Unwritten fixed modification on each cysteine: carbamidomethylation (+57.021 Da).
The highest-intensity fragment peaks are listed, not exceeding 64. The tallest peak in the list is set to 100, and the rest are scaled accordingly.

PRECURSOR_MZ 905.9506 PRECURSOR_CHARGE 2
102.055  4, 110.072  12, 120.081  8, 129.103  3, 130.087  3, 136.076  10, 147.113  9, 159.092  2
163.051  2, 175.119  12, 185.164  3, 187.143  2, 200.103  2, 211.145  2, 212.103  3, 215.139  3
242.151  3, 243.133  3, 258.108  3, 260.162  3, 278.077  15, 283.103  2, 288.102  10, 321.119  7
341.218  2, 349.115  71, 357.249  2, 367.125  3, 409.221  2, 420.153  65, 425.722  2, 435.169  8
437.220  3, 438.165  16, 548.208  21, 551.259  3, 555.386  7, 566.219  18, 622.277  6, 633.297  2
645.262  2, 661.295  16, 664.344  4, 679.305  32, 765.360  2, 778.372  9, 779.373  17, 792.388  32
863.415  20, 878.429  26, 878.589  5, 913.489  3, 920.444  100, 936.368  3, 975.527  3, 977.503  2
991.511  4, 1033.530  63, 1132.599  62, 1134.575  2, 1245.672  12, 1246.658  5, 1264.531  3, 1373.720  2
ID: TGDAAQIVIGAGINMAMR + a sodium ion in place of a proton (+21.982 Da) (site open)
Match confidence: 90%
Runners-up: none found
Protein's organism: Escherichia coli
Matched peaks: y1+ (175.119), int AQ (200.103), int QI (242.151), b3-H2O+ (278.077), int QIV (341.218), b4-H2O+ (349.115), b4+ (367.125), b5-H2O+ (420.153), b5+ (438.165), b6-H2O+ (548.208), b6+ (566.219), y5+ (622.277), b7-H2O+ (661.295), b7+ (679.305), b8+ (778.372), y7+ (792.388), y8+ (863.415), y9+ (920.444), y10+ (1033.530), y11+ (1132.599), y12+ (1245.672)

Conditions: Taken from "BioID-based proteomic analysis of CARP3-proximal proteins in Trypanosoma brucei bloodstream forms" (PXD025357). This one is from Trypanosoma brucei. Experimental condition: material: cells; time: bloodstream form. The protease used was trypsin. Instrument used: Q Exactive. Charge deconvolution was applied to those fragments whose charge was readable.